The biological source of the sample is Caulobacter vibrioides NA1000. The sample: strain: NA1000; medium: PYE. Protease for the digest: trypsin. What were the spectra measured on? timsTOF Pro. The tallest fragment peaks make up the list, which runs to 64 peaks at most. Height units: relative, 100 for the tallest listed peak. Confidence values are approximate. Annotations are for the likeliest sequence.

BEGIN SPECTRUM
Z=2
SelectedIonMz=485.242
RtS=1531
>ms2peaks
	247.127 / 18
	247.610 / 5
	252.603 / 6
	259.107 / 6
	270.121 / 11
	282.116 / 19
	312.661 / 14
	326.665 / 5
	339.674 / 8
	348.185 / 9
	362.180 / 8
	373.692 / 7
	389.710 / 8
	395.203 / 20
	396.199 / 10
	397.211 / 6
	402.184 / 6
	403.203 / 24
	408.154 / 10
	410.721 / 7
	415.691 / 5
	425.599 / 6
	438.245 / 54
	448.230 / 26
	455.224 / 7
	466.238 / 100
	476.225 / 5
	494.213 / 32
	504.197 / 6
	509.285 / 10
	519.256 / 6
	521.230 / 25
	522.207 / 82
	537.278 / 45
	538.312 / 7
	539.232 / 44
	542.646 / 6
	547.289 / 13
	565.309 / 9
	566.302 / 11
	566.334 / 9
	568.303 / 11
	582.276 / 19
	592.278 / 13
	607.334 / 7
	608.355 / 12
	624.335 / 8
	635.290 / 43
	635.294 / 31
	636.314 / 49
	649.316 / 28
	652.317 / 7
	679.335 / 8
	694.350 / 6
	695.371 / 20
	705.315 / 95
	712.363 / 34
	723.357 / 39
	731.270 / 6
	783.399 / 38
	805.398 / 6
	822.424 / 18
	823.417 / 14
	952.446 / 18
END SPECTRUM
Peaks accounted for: 247.127: y(2); 270.121: b(5)^2; 326.665: b(6)^2; 362.180: b(7)^2; 395.203: int(GSHI); 402.184: b(4); 521.230: b(5)-18; 539.232: b(5); 568.303: y(5); 652.317: b(6); 694.350: y(7)-18; 712.363: y(7); 723.357: b(7); 783.399: y(8); 822.424: b(8)
Putative peptide: WAGSHIAVE, firm
Chemical formula: C44H64N12O13; Calculated mass: 968.4716 Da; Matched intensity: 23%; Bonds covered: 7 of 8; Measured neutral mass: 968.469 Da; Specificity: one end was not made by the enzyme; Order not fixed by the main ion series: G3-S4